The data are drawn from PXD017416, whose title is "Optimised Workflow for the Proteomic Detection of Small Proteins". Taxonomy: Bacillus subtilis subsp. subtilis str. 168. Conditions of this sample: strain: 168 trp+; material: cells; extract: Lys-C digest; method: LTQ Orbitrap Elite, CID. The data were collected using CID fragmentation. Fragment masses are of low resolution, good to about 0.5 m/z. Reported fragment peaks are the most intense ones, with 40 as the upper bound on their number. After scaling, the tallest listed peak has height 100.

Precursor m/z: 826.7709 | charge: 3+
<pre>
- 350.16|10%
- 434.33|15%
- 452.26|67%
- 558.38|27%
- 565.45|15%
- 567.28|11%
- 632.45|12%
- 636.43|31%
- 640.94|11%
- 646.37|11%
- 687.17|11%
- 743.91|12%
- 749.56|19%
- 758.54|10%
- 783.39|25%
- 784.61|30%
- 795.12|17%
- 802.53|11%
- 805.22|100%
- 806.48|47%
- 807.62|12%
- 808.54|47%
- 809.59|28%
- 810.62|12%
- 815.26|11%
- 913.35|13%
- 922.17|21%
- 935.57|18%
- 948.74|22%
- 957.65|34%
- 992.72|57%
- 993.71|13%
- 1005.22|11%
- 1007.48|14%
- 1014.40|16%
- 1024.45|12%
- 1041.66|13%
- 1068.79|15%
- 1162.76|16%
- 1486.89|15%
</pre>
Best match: EAILNRESQSSTGIGEGIAIPHAK
ID confidence: confident, 99%
Mods: none; Monoisotopic mass: 2477.2874 Da; Precursor error: +1.4 ppm; Matched intensity: 66%; Protein: PTS system fructose-specific EIIABC component (fruA, P71012); Residues: 46-69; Taxon: Bacillus subtilis; Order not shown by the fragments: E1-S8, G13-I14, P21-K24
What each peak is:
434.33  y4-H2O
452.26  y4
565.45  y5
632.45  y13²⁺
636.43  y6
743.91  b14²⁺
749.56  y7
783.39  y16²⁺
806.48  y8
807.62  y8 M+1
808.54  b7-H2O
809.59  b7-H2O M+1
913.35  b8 or b18-H2O²⁺
922.17  b18²⁺
935.57  y9
948.74  b19-H2O²⁺
957.65  b19²⁺
992.72  y10
993.71  y10 M+1
1005.22  b20-H2O²⁺
1014.40  b20²⁺
1024.45  b9-NH3
1041.66  b9
1162.76  y12
1486.89  b14